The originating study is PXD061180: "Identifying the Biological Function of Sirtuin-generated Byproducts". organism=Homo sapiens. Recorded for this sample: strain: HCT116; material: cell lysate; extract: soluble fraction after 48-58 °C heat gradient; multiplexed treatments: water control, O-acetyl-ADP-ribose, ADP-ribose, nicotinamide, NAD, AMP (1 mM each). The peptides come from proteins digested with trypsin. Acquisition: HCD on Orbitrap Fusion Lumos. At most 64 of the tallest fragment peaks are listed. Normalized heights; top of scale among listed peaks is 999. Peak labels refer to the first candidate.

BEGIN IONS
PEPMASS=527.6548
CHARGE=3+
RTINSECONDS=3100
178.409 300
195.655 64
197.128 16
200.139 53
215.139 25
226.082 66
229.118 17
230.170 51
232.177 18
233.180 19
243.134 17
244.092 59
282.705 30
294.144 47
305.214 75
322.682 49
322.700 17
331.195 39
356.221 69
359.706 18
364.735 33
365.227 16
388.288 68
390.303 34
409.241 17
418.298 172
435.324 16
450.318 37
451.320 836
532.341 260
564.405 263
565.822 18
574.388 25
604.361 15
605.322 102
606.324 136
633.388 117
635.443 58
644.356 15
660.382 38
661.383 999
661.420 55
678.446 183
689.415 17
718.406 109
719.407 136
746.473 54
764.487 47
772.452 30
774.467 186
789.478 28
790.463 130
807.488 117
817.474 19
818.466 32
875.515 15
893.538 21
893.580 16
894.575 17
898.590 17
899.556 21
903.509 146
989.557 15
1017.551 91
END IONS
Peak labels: y1 +K[TMTpro] = 451.32 | y2 +L = 564.41 | y2^2 = 282.71 | y3 +N = 678.45 | y4 +E = 807.49 | b1 +[TMTpro]-I = 418.30 | b2 +N = 532.34 | b3 +E = 661.38 | b4 +I = 774.47 | b5 +E = 903.51 | b6 +N = 1017.55 | y3-NH3 = 661.42 | y4-H2O = 789.48 | y4-NH3 = 790.46 | b3-NH3 = 644.36 | a1 = 390.30 | a3 = 633.39 | a4 = 746.47 | a5 = 875.52 | a6 = 989.56 | int. EI-CO = 215.14 | int. NE-H2O = 226.08 | int. EI = 243.13 | int. NE = 244.09 | intact tag = 305.21
Sequence: [TMTpro]-INEIENLK[TMTpro] [0.99]
Modified residues: a TMTpro tag on the N-terminus and a TMTpro tag on K8; Formula: C58[13C]14H123N13[15N]4O21; Calculated monoisotopic mass: 1579.9431 Da; Mass error: -0.3 ppm; Intensity explained: 68%; Backbone bonds with an ion: 7 of 7; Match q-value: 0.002; Source protein: Centromere-associated protein E (CENPE, Q02224); Taxon: Homo sapiens